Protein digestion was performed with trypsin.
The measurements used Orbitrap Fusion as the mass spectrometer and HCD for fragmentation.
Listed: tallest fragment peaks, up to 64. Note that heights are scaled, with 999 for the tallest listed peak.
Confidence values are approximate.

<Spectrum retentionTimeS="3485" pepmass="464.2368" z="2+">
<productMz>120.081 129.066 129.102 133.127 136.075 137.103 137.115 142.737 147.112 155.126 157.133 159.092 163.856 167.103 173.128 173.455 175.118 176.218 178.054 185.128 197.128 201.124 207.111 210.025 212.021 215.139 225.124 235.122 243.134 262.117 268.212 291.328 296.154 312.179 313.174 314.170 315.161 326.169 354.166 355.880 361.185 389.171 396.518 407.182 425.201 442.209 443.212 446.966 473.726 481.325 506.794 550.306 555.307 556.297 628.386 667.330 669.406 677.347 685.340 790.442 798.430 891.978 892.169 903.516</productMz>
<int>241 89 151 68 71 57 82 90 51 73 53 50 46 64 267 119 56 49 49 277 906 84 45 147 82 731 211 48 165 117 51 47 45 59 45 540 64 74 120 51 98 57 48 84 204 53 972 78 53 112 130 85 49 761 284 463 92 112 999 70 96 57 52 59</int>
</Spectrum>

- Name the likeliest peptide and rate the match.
  ELEIEER[+10.0083] (prob. 99%)

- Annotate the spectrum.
  185.128,y1
314.170,y2
443.212,y3
556.297,y4
685.340,y5
798.430,y6
243.134,b2
425.201,y3-H2O
667.330,y5-H2O
225.124,b2-H2O
354.166,b3-H2O
215.139,a2